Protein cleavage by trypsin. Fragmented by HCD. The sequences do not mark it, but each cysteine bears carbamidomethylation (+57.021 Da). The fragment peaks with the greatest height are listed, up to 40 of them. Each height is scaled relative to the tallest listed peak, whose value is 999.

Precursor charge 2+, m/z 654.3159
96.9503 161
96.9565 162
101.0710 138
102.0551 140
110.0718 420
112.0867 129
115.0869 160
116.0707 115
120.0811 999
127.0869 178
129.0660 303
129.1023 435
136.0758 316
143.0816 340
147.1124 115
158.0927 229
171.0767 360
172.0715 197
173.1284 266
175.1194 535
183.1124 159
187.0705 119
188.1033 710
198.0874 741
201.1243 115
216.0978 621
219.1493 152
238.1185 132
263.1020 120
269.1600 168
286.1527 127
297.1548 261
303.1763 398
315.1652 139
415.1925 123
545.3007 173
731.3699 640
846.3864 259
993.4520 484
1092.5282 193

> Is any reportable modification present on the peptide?
No, there is none to report.

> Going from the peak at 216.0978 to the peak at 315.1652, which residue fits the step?
A gap of 99.0674 fits valine (V), residue mass 99.0684.

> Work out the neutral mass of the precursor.
With 1.00728 as the proton mass, (m/z − 1.00728) × 2 = 1306.617 Da.

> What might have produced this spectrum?
NTVFDGELEAGR
Assignment confidence: 99%

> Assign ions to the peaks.
101.07 [internal AG-CO] | 102.06 [immonium E] | 112.09 [immonium R-NH3] | 120.08 [immonium F] | 129.07 [internal AG] | 158.09 [y1-NH3+] | 173.13 [internal TV-CO] | 175.12 [y1+] | 183.11 [internal TV-H2O] | 187.07 [internal GE] | 188.10 [a2+] | 198.09 [b2-H2O+] | 201.12 [internal TV] | 216.10 [b2+] | 263.10 [internal FD] | 286.15 [y3-NH3+] | 297.15 [b3-H2O+] | 303.18 [y3+] | 315.17 [b3+] | 415.19 [y4-NH3+] | 545.30 [y5+] | 731.37 [y7+] | 846.39 [y8+] | 993.45 [y9+] | 1092.53 [y10+]

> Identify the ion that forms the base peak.
That's immonium F at m/z 120.0811, in other words the immonium ion of phenylalanine.

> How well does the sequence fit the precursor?
Calc. m/z 654.3149, error +1.5 ppm.

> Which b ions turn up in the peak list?
b2 and b3.